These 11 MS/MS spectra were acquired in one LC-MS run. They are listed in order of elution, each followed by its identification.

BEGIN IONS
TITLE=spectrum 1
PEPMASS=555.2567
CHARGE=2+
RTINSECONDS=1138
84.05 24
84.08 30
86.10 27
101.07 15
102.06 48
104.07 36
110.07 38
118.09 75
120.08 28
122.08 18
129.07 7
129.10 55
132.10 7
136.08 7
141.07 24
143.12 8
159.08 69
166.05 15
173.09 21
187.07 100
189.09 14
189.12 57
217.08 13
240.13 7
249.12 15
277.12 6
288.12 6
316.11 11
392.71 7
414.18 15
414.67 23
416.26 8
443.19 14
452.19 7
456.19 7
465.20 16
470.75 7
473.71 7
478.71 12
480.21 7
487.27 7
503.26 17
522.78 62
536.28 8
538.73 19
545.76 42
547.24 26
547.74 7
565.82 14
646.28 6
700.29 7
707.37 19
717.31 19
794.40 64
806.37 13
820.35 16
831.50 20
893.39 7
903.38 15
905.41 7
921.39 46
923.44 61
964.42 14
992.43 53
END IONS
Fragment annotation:
ion	m/z
y1	118.09
y2	189.12
y7	707.37
y8	794.40
y9	923.44
b2	187.07
b3	316.11
b6	646.28
b8	820.35
b9	921.39
b10	992.43
b9-H2O	903.38
b9-H2O^2	452.19
a2	159.08
a3	288.12
a9	893.39
int TA	173.09
int ST	189.09
int ES	217.08
imm(E-H2O)	84.05
imm(E)	102.06
Top candidate: GEESSRSSTAV (99%)

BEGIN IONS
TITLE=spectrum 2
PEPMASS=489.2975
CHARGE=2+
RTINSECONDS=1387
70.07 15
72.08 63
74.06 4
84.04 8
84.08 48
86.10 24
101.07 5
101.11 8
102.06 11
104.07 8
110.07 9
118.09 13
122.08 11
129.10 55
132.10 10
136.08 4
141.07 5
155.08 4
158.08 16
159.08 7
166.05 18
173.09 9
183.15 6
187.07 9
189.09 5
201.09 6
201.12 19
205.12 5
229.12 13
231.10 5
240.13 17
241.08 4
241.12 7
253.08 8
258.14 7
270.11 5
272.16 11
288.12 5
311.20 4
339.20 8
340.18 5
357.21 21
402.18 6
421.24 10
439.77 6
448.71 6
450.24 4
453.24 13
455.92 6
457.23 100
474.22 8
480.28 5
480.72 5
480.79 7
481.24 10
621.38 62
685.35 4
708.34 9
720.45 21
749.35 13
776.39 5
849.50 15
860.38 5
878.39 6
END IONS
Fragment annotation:
ion	m/z
y1	118.09
y5	621.38
y5^2	311.20
y6	720.45
y7	849.50
b2	258.14
b3	357.21
b2-H2O	240.13
b2-NH3	241.12
b3-H2O	339.20
b3-NH3	340.18
a1	101.11
precursor-NH3^2	480.79
imm(P)	70.07
imm(V)	72.08
imm(E-H2O)	84.04
imm(K-NH3)	84.08
imm(L/I)	86.10
imm(E)	102.06
imm(H)	110.07
Top candidate: KEVPIHRV (99%)

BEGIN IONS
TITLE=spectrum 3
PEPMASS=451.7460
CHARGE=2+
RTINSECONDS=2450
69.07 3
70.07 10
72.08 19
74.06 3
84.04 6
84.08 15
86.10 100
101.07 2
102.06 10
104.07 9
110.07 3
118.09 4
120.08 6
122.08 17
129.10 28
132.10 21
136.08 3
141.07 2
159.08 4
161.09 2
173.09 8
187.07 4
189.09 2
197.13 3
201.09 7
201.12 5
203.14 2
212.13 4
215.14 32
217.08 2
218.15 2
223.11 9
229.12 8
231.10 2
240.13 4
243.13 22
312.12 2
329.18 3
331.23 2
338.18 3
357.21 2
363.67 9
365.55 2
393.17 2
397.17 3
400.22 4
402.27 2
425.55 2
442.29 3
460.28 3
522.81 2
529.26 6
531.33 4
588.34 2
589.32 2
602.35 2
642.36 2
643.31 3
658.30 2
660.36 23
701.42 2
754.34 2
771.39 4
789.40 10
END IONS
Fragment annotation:
ion	m/z
y1	132.10
y4	460.28
y5	589.32
y6	660.36
y7	789.40
b2	243.13
b7	771.39
a2	215.14
int EA-CO	173.09
int EA	201.09
int AEK	329.18
int AEKA	400.22
imm(E-H2O)	84.04
imm(K-NH3)	84.08
imm(L/I)	86.10
imm(E)	102.06
Top candidate: LEAEKAEL (85%)

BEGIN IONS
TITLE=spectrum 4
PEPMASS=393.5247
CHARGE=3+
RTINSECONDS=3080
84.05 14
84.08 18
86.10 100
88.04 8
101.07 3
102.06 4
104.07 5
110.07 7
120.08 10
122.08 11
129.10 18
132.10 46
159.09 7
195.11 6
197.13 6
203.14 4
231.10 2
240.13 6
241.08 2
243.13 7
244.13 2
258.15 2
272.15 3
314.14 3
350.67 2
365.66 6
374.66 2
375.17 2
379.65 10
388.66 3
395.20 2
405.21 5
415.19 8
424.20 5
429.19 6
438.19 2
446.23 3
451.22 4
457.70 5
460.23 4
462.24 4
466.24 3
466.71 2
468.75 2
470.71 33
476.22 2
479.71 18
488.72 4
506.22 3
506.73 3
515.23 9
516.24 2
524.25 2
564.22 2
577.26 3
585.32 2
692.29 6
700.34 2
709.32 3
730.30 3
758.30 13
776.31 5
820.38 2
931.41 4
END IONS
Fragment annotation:
ion	m/z
y1	132.10
y2	203.14
b6	776.31
b6^2	388.66
b7^2	438.19
b8^2	488.72
b2-H2O	241.08
b4-H2O	564.22
b6-H2O	758.30
b6-H2O^2	379.65
b7-H2O^2	429.19
b8-H2O^2	479.71
b9-H2O^2	515.23
a1	102.06
a2	231.10
imm(E-H2O)	84.05
imm(L/I)	86.10
imm(H)	110.07
imm(W)	159.09
Top candidate: EEWHGHVTAL (90%)

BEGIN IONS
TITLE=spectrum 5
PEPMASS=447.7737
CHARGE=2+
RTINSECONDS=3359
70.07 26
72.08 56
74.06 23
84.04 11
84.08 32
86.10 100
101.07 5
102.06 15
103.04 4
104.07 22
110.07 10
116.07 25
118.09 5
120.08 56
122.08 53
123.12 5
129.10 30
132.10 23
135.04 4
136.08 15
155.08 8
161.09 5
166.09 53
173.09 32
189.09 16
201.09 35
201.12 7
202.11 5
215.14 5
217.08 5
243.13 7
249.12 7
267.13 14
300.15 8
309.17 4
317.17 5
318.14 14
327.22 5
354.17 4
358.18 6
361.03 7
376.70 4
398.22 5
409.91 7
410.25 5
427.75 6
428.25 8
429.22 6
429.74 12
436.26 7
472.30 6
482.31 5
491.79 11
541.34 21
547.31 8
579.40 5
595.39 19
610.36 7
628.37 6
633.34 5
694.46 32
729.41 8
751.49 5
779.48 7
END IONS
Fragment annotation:
ion	m/z
y1	116.07
y4	482.31
y5	595.39
y6	694.46
b2	201.09
b3	300.15
b7	779.48
a2	173.09
a7	751.49
imm(P)	70.07
imm(V)	72.08
imm(E-H2O)	84.04
imm(L/I)	86.10
imm(E)	102.06
Top candidate: AEVIRPLP (95%)

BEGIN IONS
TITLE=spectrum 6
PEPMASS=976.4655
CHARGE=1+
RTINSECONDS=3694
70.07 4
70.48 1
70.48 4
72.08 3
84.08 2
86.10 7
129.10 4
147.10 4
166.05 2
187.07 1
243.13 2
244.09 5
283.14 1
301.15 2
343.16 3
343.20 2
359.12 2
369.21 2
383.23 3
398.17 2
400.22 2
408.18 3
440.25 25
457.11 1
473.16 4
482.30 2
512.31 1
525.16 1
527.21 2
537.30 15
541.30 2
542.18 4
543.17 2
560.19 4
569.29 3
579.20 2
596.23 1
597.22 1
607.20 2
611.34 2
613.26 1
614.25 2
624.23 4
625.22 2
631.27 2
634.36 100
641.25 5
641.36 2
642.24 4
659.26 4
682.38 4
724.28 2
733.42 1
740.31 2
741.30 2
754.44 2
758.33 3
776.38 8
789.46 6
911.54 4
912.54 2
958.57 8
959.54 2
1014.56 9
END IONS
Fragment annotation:
ion	m/z
y1	166.05
y3	408.18
y7	776.38
b6	569.29
b7	682.38
a6	541.30
imm(P)	70.07
imm(L/I)	86.10
Top candidate: AEPTGLLEM[Oxidation] (90%)
Apparently also in the isolation window: NEDNSVVSL (1+, m/z 976.46): b2 244.09, b3 359.12, b4 473.16, b5 560.19, b6 659.26, b7 758.33

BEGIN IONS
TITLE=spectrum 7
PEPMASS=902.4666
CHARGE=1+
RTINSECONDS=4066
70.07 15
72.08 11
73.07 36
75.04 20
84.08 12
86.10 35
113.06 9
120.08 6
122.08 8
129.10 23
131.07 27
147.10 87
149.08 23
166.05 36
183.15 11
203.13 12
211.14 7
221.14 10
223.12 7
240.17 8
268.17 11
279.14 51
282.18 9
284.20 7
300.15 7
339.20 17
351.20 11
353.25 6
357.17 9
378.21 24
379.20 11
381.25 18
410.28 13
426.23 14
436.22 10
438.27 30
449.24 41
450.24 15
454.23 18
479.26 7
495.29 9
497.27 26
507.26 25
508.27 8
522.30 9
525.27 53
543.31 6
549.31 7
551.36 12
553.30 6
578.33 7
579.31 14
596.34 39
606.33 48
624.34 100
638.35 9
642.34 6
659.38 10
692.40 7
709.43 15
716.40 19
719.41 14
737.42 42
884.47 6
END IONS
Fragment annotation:
ion	m/z
y1	166.05
y2	279.14
y3	378.21
y4	449.24
y6	659.38
y7	716.40
b5	454.23
b6	525.27
b7	624.34
b8	737.42
b5-H2O	436.22
b6-H2O	507.26
b7-H2O	606.33
b8-H2O	719.41
a5	426.23
a6	497.27
a7	596.34
a8	709.43
int PI-CO	183.15
int PI	211.14
int GPI	268.17
int PIA	282.18
int IAV	284.20
int GPIA	339.20
int PIAV	381.25
imm(P)	70.07
imm(V)	72.08
imm(L/I)	86.10
Top candidate: GEGPIAVIM[Oxidation] (99%)

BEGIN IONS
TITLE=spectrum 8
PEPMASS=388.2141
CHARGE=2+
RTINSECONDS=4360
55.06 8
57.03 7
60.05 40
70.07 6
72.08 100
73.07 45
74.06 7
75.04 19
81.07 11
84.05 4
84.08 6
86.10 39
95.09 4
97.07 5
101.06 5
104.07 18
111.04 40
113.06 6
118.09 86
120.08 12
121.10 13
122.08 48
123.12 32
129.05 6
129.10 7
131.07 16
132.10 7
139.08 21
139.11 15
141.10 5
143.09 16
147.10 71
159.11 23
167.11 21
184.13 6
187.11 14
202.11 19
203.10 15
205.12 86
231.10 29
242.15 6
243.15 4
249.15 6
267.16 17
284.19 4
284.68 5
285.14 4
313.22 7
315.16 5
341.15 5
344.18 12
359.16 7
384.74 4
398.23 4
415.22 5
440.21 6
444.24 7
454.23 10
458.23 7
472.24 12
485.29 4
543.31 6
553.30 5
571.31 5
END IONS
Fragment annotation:
ion	m/z
y1	118.09
y2	205.12
b2	231.10
b3	344.18
b4	415.22
b5	472.24
b6	571.31
y2-H2O	187.11
b5-H2O	454.23
b6-H2O	553.30
a1	74.06
a2	203.10
a5	444.24
a6	543.31
int IAG	242.15
int AGVS	315.16
imm(S)	60.05
imm(V)	72.08
imm(E-H2O)	84.05
imm(L/I)	86.10
Top candidate: TEIAGVSV (95%)

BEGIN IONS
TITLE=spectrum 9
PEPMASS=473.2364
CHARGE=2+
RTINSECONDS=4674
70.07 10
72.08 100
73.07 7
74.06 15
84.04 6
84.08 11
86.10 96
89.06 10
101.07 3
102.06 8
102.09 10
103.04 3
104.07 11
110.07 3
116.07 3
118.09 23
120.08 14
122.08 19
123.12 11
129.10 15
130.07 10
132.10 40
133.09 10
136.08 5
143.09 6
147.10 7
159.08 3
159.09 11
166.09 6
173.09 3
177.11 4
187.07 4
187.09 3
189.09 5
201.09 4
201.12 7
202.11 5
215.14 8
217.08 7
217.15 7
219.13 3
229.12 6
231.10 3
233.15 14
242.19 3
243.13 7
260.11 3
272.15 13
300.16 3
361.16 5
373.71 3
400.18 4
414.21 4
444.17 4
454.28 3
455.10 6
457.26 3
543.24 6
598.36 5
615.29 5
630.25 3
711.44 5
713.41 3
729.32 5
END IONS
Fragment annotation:
ion	m/z
y1	118.09
y2	217.15
b2	229.12
b3	300.16
b6	543.24
b7	729.32
a2	201.12
int GAWV	414.21
imm(V)	72.08
imm(E-H2O)	84.04
imm(E)	102.06
imm(W)	159.09
Top candidate: VEADGAWVV (98%)

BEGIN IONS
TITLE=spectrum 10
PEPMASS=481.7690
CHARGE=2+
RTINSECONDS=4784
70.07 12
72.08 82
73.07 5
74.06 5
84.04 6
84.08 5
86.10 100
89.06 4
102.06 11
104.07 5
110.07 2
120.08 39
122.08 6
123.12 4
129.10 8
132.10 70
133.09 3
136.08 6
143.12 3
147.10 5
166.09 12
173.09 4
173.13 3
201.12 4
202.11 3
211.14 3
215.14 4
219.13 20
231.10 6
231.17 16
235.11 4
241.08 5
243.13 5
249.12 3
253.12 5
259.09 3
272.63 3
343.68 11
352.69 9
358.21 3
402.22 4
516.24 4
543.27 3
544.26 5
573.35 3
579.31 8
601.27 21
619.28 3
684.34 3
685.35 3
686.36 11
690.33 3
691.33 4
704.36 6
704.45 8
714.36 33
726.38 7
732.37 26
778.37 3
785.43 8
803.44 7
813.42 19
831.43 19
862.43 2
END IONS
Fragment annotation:
ion	m/z
y1	132.10
y2	231.17
y6	704.45
b2	259.09
b5	619.28
b6	732.37
b7	831.43
b2-H2O	241.08
b4-H2O^2	272.63
b5-H2O	601.27
b6-H2O	714.36
b7-H2O	813.42
a1	102.06
a2	231.10
a7	803.44
imm(V)	72.08
imm(E-H2O)	84.04
imm(L/I)	86.10
imm(F)	120.08
Top candidate: EEFRGIVL (95%)

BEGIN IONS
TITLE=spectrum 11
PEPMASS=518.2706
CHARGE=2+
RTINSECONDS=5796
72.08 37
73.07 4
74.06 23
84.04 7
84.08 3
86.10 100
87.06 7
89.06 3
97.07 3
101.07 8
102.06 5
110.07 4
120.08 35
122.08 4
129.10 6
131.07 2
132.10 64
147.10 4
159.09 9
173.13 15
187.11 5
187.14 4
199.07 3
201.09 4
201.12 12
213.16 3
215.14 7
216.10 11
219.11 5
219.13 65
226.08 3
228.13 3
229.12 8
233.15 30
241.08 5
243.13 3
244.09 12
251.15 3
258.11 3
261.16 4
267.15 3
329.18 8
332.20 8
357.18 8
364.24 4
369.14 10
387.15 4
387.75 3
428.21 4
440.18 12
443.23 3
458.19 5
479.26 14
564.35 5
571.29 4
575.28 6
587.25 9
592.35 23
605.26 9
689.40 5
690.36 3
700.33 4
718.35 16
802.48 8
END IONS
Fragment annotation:
ion	m/z
y1	132.10
y2	219.13
b3	387.15
b4	458.19
b5	605.26
b6	718.35
y2-H2O	201.12
b2-H2O	241.08
b3-H2O	369.14
b4-H2O	440.18
b5-H2O	587.25
b6-H2O	700.33
a1	102.06
int VS	187.11
int LV	213.16
int AF	219.11
int EQ	258.11
int FL	261.16
int AFL	332.20
imm(V)	72.08
imm(E-H2O)	84.04
imm(L/I)	86.10
imm(Q)	101.07
imm(F)	120.08
Top candidate: EEQAFLVSL (99%)

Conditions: Sample organism: Homo sapiens. These peptides were analyzed without prior protease digestion. Instrument used: Q Exactive. Fragmentation used: HCD.